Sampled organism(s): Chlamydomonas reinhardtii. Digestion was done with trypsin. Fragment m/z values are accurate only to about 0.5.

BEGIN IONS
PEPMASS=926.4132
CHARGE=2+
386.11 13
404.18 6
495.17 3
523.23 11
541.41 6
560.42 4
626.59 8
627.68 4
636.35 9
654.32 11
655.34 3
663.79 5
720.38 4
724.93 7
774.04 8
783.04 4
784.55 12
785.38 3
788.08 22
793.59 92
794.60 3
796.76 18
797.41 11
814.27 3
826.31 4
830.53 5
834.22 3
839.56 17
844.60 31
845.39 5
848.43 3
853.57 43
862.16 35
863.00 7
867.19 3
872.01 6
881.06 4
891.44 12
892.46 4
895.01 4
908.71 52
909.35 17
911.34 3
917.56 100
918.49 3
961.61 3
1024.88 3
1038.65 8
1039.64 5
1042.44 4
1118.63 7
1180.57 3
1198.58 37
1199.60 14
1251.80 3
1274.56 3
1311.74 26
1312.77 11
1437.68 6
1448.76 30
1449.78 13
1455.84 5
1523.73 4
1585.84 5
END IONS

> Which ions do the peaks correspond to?
- b3-H2O, 386.11
- b3, 404.18
- b4-H2O, 523.23
- b4, 541.41
- y4, 560.42
- b5-H2O, 636.35
- b5, 654.32
- b5 iso1, 655.34
- y11^2, 724.93
- y12^2, 793.59
- b6, 814.27
- b13-H2O^2, 844.60
- b13^2, 853.57
- y13^2, 862.16
- y7, 891.44
- y7 iso1, 892.46
- precursor-H2O^2, 917.56
- b7, 961.61
- y8, 1038.65
- y8 iso1, 1039.64
- y9-H2O, 1180.57
- y9, 1198.58
- y9 iso1, 1199.60
- b10-H2O, 1274.56
- y10, 1311.74
- y10 iso1, 1312.77
- b11-H2O, 1437.68
- y11, 1448.76
- y11 iso1, 1449.78
- y12, 1585.84

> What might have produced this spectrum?
EHHHIC[Carbamidomethyl]FGC[Carbamidomethyl]NYHLK (confidence 0.99)

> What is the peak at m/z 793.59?
That peak, m/z 793.59, is y12^2: the last 12 residues (HHICFGCNYHLK), charge 2+.

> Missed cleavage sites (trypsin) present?
No, none.

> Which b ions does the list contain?
b3, b4, b5, b6, b7 and b13.

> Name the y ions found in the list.
y4, y7, y8, y9, y10, y11, y12 and y13.